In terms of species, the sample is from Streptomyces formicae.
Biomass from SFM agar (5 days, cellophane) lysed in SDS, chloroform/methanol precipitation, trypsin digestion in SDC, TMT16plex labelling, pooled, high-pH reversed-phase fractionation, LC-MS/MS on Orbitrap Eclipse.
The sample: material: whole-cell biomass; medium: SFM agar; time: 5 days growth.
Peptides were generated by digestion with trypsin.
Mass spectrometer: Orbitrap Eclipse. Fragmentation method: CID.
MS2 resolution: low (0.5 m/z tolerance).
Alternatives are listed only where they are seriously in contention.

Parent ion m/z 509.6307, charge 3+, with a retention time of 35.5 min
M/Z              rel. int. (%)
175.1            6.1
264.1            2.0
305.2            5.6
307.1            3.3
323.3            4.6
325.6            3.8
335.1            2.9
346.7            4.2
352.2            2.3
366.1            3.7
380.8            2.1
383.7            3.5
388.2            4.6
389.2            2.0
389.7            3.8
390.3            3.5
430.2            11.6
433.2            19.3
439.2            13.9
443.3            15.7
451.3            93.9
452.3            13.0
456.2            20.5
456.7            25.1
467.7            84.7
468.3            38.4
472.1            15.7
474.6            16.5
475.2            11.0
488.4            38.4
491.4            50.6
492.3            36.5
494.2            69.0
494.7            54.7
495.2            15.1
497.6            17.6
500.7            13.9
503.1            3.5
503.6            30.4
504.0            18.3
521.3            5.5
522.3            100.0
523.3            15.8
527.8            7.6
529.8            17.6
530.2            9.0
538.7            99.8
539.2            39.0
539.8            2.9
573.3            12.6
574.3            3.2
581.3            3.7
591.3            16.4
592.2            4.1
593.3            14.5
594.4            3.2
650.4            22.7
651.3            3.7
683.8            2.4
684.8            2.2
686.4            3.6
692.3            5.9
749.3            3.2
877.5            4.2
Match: [+304.2071]-QSATGQGAAK[+304.2071]
Estimated probability: 0.99
Lower-ranked matches: none close
Mods: a TMTpro tag on the N-terminus and a TMTpro tag on K10
Molecular formula: C52[13C]14H113N15[15N]4O21
Explained intensity: 53%
Bonds covered: 8 of 9
Organism: Streptomyces formicae
Interpreted peaks:
ion	m/z
y1	451.3
y2	522.3
y3	593.3
y4	650.4
y5²⁺	389.7
b1	433.2
b3	591.3
b4	692.3
b6	877.5
b6²⁺	439.2
b7²⁺	467.7
b9²⁺	538.7
b3-H2O	573.3
b6-H2O²⁺	430.2
b8-H2O²⁺	494.2
b9-H2O²⁺	529.8
y1 iso1	452.3
y2 iso1	523.3
b3 iso1	592.2
y3 iso1	594.4
y4 iso1	651.3